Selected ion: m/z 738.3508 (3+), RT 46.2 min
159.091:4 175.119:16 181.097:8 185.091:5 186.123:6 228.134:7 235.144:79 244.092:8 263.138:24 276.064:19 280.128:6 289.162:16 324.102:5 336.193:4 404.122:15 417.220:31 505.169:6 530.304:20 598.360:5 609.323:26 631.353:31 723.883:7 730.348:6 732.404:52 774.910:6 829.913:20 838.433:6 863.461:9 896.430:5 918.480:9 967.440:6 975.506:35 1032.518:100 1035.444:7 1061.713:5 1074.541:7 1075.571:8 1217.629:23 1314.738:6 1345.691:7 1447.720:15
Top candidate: VYC[Carbamidomethyl]DQTTQK[Carbamidomethyl]GGWTTIQNR
Estimated probability: 90%
Molecular formula: C93H145N29O32S
Cleavages seen: 14 of 17
Source protein: Fibrinogen beta chain (LOC106578170, A0A1S3NAJ7)
Protein's organism: Salmo salar
Fragment matches: 159.091 -> immonium W; 175.119 -> y1; 235.144 -> a2; 244.092 -> int. DQ; 263.138 -> b2; 276.064 -> int. C[Carbamidomethyl]D; 289.162 -> y2; 324.102 -> int. YC[Carbamidomethyl]; 404.122 -> int. C[Carbamidomethyl]DQ; 417.220 -> y3; 505.169 -> int. C[Carbamidomethyl]DQT; 530.304 -> y4; 609.323 -> y10++; 631.353 -> y5; 723.883 -> y12++; 732.404 -> y6; 829.913 -> y14-NH3++; 838.433 -> y14++; 918.480 -> y7; 967.440 -> y16-NH3++; 975.506 -> y8; 1032.518 -> y9; 1217.629 -> y10; 1345.691 -> y11

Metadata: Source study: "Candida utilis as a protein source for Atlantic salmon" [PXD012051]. organism=Salmo salar. Sample conditions: material: blood plasma. enzyme=trypsin. Instrument used: Q Exactive.